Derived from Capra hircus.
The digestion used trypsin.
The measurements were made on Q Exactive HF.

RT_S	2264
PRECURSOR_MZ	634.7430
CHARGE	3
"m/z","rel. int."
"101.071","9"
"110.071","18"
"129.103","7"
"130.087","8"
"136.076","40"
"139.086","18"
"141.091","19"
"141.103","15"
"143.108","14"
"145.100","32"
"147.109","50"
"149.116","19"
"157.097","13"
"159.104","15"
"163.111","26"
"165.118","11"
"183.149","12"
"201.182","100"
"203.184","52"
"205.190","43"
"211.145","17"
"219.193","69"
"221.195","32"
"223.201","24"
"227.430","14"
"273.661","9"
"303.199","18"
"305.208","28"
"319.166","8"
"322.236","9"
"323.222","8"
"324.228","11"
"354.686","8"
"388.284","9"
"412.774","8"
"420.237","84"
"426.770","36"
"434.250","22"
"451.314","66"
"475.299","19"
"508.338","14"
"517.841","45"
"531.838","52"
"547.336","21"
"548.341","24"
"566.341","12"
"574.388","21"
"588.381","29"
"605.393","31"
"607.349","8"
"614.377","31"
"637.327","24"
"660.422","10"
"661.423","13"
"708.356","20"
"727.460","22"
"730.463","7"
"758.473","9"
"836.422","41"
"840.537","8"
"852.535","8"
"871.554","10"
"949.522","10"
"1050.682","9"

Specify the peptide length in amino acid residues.
Residue count: 8.

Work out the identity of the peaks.
imm. Y 136.076, intact tag 305.208, int PLI 324.228, b(1) 420.237, b(2)++ 426.770, y(1) 451.314, b(3)++ 475.299, b(4)++ 531.838, b(5)++ 588.381, y(2) 614.377, y(3) 727.460, y(4) 840.537, b(2) 852.535, y(6) 1050.682

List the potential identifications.
[+304.2054]-DK[+304.2054]PLIIYK[+304.2054] [confident]

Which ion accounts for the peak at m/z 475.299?
mz=475.299; ion=b(3)++; description=the first 3 residues (DKP), charge 2+

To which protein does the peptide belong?
Scinderin (A0A8C2N9I4), residues 488 to 495 (other genes whose proteins hold it: 3).

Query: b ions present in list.
b1, b2, b3, b4 and b5.